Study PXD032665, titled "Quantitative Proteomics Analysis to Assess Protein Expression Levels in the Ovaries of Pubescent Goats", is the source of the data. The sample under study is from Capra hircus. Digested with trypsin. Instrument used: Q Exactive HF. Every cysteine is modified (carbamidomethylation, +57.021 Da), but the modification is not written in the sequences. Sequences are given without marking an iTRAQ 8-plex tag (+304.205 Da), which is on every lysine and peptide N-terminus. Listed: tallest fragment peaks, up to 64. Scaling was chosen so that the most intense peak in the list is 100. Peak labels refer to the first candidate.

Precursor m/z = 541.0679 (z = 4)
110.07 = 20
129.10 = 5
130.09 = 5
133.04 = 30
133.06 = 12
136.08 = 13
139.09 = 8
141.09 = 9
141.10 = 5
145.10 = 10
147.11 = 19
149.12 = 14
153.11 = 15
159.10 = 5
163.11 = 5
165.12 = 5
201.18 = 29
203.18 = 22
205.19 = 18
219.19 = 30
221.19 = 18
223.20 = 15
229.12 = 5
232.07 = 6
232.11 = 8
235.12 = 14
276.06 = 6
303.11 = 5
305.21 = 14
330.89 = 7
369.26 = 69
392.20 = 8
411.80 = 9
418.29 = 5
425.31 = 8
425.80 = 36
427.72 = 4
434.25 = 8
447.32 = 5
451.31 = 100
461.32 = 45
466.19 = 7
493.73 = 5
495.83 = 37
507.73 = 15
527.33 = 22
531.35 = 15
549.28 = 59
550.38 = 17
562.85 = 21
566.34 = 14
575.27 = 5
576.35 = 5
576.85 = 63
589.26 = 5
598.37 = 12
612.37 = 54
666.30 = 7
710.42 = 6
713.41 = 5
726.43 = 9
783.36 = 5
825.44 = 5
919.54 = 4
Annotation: 451.31: y1 +K, 550.38: y2 +V, 710.42: y3 +C, 825.44: y4 +D, 369.26: b1^2+ +K, 425.80: b2^2+ +I, 461.32: b3^2+ +A, 576.85: b5^2+ +CA, 612.37: b6^2+ +A, 726.43: b8^2+ +ID, 133.04: immonium C(cam), 305.21: cleaved tag
Ranked matches:
  KIACAAIDCVK 0.99
Chemical formula: C73[13C]21H165N24[15N]3O25S2 | Matched intensity: 42% | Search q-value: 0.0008 | Measured neutral mass: 2160.242 Da | Order taken from the database: C4-A5